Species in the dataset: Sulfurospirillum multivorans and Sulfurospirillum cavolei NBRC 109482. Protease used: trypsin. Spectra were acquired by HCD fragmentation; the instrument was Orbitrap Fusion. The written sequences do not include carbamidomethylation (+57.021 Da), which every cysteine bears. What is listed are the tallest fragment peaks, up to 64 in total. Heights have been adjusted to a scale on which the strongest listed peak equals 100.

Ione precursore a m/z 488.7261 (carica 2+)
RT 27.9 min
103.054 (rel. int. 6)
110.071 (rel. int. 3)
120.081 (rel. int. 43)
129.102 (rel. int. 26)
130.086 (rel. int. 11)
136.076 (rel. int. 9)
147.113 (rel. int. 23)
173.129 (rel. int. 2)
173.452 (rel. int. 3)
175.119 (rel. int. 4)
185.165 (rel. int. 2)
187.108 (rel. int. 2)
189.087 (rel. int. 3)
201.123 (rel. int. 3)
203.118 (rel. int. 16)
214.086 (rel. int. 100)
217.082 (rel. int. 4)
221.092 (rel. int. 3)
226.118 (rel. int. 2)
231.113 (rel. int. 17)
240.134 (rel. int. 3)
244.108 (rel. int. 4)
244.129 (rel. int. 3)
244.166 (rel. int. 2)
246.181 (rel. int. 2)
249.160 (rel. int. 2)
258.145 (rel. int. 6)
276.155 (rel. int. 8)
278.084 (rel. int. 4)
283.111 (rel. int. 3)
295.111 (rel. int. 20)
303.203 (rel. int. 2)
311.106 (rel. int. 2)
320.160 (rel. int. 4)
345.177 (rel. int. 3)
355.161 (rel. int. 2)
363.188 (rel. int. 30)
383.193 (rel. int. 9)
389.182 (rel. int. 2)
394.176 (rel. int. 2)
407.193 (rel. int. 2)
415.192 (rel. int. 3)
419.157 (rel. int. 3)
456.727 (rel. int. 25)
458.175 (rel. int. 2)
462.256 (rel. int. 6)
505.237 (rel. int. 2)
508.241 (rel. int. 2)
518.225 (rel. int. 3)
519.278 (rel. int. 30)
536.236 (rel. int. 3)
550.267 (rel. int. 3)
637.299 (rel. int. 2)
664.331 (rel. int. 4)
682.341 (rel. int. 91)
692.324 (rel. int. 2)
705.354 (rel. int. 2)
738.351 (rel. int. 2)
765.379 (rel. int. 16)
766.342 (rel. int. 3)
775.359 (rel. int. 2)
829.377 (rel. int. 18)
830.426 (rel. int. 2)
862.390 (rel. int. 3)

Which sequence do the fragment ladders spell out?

The uncharged mass of the precursor at m/z 488.7261 (2+) is 975.438 Da.

With water plus a proton (19.018) as the starting point, the y ladder from the C-terminus reads:
y1 147.113: +128.095 = K
y2 276.155: +129.042 = E
y3 363.188: +87.033 = S
y4 462.256: +99.068 = V
y5 519.278: +57.022 = G
y6 682.341: +163.063 = Y
y7 829.377: +147.036 = M(+15.99)
Last y ion to MH+: 147.07 = F

With a proton (1.007) as the starting point, the b ladder from the N-terminus reads:
b2 295.111: +294.104 = possibly F + M(+15.99), or M + Y (order not shown)
b3 458.175: +163.064 = Y

Peptide match FM[+15.9949]YGVSEK; calc. mass 975.437 Da.

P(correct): 99%
Labelled peaks:
m/z 120.081: imm F
m/z 129.102: y1-H2O
m/z 130.086: y1-NH3
m/z 136.076: imm Y
m/z 147.113: y1
m/z 187.108: int. VS
m/z 189.087: int. SE-CO
m/z 217.082: int. SE
m/z 221.092: int. YG
m/z 226.118: int. GVS-H2O
m/z 231.113: b2-CH4SO
m/z 244.129: int. GVS
m/z 258.145: y2-H2O
m/z 276.155: y2
m/z 283.111: int. M[+15.9949]Y-CO
m/z 295.111: b2
m/z 311.106: int. M[+15.9949]Y
m/z 320.160: int. YGV
m/z 345.177: y3-H2O
m/z 363.188: y3
m/z 383.193: y7-CH4SO²⁺
m/z 394.176: b3-CH4SO
m/z 407.193: int. YGVS
m/z 415.192: y7²⁺
m/z 456.727: parent-CH4SO²⁺
m/z 458.175: b3
m/z 462.256: y4
m/z 519.278: y5
m/z 550.267: b5-CH4SO
m/z 637.299: b6-CH4SO
m/z 664.331: y6-H2O
m/z 682.341: y6
m/z 765.379: y7-CH4SO
m/z 766.342: b7-CH4SO
m/z 829.377: y7